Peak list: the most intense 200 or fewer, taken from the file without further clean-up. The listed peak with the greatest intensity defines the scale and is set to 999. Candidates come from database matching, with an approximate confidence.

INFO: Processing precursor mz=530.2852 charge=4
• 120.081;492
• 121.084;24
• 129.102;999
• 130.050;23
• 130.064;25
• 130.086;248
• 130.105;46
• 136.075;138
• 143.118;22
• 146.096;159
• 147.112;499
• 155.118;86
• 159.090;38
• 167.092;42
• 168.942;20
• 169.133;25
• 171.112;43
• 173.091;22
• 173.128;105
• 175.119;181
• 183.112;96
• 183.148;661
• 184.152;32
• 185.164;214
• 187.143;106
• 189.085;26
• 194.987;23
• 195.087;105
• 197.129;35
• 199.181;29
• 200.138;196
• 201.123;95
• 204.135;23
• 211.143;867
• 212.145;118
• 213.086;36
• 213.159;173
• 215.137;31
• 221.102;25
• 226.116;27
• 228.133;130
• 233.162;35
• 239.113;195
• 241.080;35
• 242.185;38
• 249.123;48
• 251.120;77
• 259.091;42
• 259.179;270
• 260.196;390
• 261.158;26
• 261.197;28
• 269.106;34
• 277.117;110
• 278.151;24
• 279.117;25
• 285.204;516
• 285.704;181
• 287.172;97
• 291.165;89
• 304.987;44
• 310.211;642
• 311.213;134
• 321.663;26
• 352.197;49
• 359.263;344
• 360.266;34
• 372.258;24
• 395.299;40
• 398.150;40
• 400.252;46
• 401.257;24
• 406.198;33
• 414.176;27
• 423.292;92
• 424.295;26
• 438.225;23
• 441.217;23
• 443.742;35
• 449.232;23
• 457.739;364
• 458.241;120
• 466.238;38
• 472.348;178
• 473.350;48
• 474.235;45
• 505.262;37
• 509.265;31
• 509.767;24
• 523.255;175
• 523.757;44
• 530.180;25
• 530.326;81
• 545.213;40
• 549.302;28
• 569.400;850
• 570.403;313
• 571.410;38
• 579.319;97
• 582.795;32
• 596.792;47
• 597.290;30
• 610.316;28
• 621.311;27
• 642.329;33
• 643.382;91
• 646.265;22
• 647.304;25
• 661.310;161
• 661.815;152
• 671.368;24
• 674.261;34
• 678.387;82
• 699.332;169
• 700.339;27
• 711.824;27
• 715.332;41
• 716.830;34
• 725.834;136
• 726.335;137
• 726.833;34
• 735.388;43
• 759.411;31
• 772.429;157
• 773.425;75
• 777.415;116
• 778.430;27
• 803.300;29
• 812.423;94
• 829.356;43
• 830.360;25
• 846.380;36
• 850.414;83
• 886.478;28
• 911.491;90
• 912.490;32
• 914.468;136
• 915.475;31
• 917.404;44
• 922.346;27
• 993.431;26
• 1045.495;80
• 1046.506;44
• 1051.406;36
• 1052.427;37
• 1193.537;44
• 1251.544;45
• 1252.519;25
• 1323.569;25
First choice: KASITFEHMFEEVPIVIK
Reliability: confident, 99%
PTMs: none | Chemical formula: C99H156N22O27S | Calculated mass: 2117.1231 Da | Mass error: -5.4 ppm | Backbone bonds with an ion: 14 of 17 | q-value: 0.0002 | Taxon: Mus musculus
Annotated peaks:
120.081,imm F
121.084,imm F iso1
129.102,y1-H2O
130.086,y1-NH3
147.112,y1
169.133,internal VP-CO
173.128,internal SI-CO
183.112,b2-NH3
183.148,internal PI-CO
184.152,internal PI-CO iso1
185.164,internal IV-CO
187.143,internal IT-CO
197.129,internal VP
200.138,b2
201.123,internal SI
211.143,internal PI
212.145,internal PI iso1
213.159,internal IV
215.137,internal IT
241.080,internal EE-H2O
242.185,y2-H2O
249.123,internal TF
251.120,internal MF-CO
259.091,internal EE
259.179,a3
260.196,y2
261.197,y2 iso1
269.106,internal HM
277.117,internal FE
279.117,internal MF
285.204,y5^2
285.704,y5^2 iso1
287.172,b3
310.211,internal VPI
311.213,internal VPI iso1
359.263,y3
360.266,y3 iso1
372.258,a4
398.150,internal EHM
400.252,b4
401.257,b4 iso1
414.176,internal FEH
423.292,internal PIVI
424.295,internal PIVI iso1
441.217,b11^3
449.232,b8-NH3^2
457.739,b8^2
458.241,b8^2 iso1
472.348,y4
473.350,y4 iso1
523.255,b9^2
523.757,b9^2 iso1
545.213,internal FEHM
569.400,y5
570.403,y5 iso1
571.410,y5 iso2
596.792,b10^2
597.290,b10^2 iso1
661.310,b11^2
661.815,b11^2 iso1
671.368,y11^2
716.830,b12-H2O^2
725.834,b12^2
726.335,b12^2 iso1
726.833,b12^2 iso2
759.411,b7-H2O
777.415,b7
886.478,a8
914.468,b8
915.475,b8 iso1
1045.495,b9
1046.506,b9 iso1

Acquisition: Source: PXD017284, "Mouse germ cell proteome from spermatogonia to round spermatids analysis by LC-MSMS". The sample material stems from Mus musculus. Conditions of this sample: material: male germ cells; fraction: fraction 4. Proteins were subjected to digestion with trypsin. MS2 spectra: HCD, acquired on Q Exactive HF.